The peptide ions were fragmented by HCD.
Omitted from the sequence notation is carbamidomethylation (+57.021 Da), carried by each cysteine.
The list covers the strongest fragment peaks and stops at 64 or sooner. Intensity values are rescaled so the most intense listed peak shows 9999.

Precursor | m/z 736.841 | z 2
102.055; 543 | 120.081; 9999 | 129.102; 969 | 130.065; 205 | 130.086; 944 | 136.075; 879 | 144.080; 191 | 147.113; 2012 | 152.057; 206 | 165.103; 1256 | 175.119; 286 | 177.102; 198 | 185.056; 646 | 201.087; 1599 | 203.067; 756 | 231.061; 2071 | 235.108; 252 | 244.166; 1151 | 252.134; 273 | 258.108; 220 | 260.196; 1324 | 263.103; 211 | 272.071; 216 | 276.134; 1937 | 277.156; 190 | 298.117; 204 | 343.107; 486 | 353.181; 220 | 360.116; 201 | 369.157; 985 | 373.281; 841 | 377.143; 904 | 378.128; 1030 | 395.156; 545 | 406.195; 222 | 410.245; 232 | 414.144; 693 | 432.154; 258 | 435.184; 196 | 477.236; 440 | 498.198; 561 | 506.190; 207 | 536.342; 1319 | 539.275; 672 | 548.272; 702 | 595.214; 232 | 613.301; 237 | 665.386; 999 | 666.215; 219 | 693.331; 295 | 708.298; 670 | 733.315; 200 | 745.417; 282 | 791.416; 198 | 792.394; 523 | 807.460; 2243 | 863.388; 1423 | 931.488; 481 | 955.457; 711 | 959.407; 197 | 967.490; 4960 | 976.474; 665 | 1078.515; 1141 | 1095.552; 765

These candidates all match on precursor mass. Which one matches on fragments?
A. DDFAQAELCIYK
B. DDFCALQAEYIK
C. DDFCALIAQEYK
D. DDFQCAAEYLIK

D (DDFQCAAEYLIK). How many b and y ions does each candidate match? 5 for A, 6 for B, 5 for C and 13 for D.

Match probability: 0.99
Peak annotations:
| m/z | ion |
|---|---|
| 120.081 | immonium F |
| 967.490 | y8+ |
| 807.460 | y7+ |
| 231.061 | b2+ |
| 147.113 | y1+ |
| 276.134 | internal FQ |
| 201.087 | internal AE |
| 260.196 | y2+ |
| 536.342 | y4+ |
| 1078.515 | y9-NH3+ |
| 378.128 | b3+ |
| 665.386 | y5+ |
| 129.102 | y1-H2O+ |
| 130.086 | y1-NH3+ |
| 136.075 | immonium Y |
| 373.281 | y3+ |
| 1095.552 | y9+ |
| 203.067 | a2+ |
| 548.272 | y9++ |
| 539.275 | y9-H2O++ |
| 102.055 | immonium E |
| 477.236 | internal AEYL |
| 432.154 | internal CAAE |
| 235.108 | internal DF-CO |
| 613.301 | y10-NH3++ |
| 406.195 | internal EYL |
| 666.215 | b5+ |
| 263.103 | internal DF |
| 506.190 | b4+ |
| 360.116 | b3-H2O+ |
| 435.184 | internal AAEY |
| 277.156 | internal YL |